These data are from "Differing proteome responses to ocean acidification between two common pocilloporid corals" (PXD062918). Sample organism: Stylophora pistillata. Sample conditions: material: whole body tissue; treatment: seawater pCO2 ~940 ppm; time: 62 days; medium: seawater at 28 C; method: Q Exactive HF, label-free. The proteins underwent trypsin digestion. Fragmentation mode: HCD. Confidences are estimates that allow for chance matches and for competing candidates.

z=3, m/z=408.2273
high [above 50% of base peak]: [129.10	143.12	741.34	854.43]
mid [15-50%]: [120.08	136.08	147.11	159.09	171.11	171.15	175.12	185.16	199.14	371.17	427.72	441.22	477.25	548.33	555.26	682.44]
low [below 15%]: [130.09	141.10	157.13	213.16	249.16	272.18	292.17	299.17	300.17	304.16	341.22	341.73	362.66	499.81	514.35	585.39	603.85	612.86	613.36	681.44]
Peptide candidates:
- GLVVLWNHER - very strong
Formula: C56H87N17O14
Calculated monoisotopic mass: 1221.6618 Da
Mass error: -1.4 ppm
Share of listed intensity explained: 63%
Protein: Lethal(2) giant larvae protein-like 1 (Llgl1, A0A2B4RN89)
Protein positions: 209-218
Organism: Stylophora pistillata
Annotated peaks:
- 143.12: a2
- 741.34: y5
- 854.43: y6
- 171.15: internal-VV-CO
- 555.26: y4
- 427.72: y6²⁺
- 171.11: b2
- 175.12: y1
- 199.14: internal-VV
- 185.16: internal-LV-CO
- 159.09: imm. W
- 371.17: y5²⁺
- 477.25: y7²⁺
- 441.22: y3
- 362.66: y5-NH3²⁺
- 300.17: internal-LW
- 213.16: internal-LV
- 272.18: internal-LW-CO
- 304.16: y2